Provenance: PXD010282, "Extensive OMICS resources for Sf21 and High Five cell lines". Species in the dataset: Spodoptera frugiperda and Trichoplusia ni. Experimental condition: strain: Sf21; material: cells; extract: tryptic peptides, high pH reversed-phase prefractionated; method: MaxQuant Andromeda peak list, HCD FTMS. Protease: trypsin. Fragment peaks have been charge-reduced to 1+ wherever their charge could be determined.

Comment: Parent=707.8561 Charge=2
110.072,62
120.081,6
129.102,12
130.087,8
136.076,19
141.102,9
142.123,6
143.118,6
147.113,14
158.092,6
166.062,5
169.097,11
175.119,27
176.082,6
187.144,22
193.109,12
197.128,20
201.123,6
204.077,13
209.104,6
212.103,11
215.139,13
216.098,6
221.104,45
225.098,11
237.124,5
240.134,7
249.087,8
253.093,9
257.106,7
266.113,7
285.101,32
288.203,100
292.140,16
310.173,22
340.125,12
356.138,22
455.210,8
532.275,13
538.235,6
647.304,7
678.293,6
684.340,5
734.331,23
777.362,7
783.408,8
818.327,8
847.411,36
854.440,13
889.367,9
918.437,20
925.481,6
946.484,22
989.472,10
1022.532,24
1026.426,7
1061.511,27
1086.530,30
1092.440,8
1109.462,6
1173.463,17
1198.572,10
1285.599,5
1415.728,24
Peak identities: 147.11 is y1, 310.17 is y2, 684.34 is y5, 847.41 is y6, 918.44 is y7, 989.47 is y8, 1086.53 is y9, 215.14 is b2, 129.10 is y1-H2O, 130.09 is y1-NH3, 783.41 is y6-CH4SO, 854.44 is y7-CH4SO, 925.48 is y8-CH4SO, 1022.53 is y9-CH4SO, 197.13 is b2-H2O, 187.14 is a2, 240.13 is internal-PAA, 538.24 is internal-YM(+15.99)QV, 678.29 is internal-PAAYM(+15.99)Q, 136.08 is imm. Y
Hits:
* LTNPAAYM(+15.99)QVYK, probability 99%
Chemical formula: C64H99N15O19S
Calculated mass: 1413.6962 Da
Matched intensity: 31%
Bond coverage: 8 of 11
Stretches of unproven order: L1-T2, M8-V10